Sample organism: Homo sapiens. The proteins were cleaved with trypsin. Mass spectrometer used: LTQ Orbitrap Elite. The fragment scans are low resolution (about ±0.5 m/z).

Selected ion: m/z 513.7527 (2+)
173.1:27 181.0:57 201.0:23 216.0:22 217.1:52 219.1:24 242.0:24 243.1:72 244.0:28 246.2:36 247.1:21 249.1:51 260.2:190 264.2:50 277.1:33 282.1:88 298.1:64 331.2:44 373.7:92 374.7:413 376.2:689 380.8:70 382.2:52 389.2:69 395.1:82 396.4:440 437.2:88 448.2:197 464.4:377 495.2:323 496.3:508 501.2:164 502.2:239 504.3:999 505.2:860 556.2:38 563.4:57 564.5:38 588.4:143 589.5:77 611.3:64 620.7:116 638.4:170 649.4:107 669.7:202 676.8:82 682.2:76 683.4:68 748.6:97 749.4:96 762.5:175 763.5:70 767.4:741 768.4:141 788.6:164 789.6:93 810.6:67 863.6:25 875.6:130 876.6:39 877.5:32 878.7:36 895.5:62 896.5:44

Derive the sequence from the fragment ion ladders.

The precursor ion at m/z 513.7527 carries charge 2+, so its neutral mass is 1025.491 Da.

y series | from C-terminus | start H2O + H+ (19.018):
y ion 181.0: +162.0 = unidentified residues
y ion 282.1: +101.1 = T
y ion 395.1: +113.0 = L/I
y ion 638.4: +243.3 = tentatively D + K/Q, or E + N, or G + W, or R + S, order unknown
y ion 767.4: +129.0 = E
y ion 895.5: +128.1 = K/Q
From the final y ion to the whole peptide (MH+): 131.0 = M

b ladder, read from the N-terminal end, beginning with a proton (1.007):
b2 260.2: +259.2 = tentatively C + R, or K/Q + M, order unknown
b3 389.2: +129.0 = E

Together the steps give M(K/Q)E<243.3>LT<162.0>, with each open stretch written as its mass. L = Leu or Ile.

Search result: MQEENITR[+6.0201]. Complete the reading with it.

243.3 Da is EN, whose residues add up to 243.086.
162.0 Da is R[+6.0201], whose residues add up to 162.121.
Calculated mass 1025.491 Da; observed 1025.491 Da.

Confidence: 0.99
Fragment annotation: {"181.0": "y1", "282.1": "y2", "395.1": "y3", "638.4": "y5", "767.4": "y6", "895.5": "y7", "448.2": "y7++", "260.2": "b2", "389.2": "b3", "264.2": "y2-H2O", "242.0": "b2-H2O", "243.1": "b2-NH3", "501.2": "b4-NH3", "504.3": "p-H2O++", "768.4": "y6 13C", "896.5": "y7 13C"}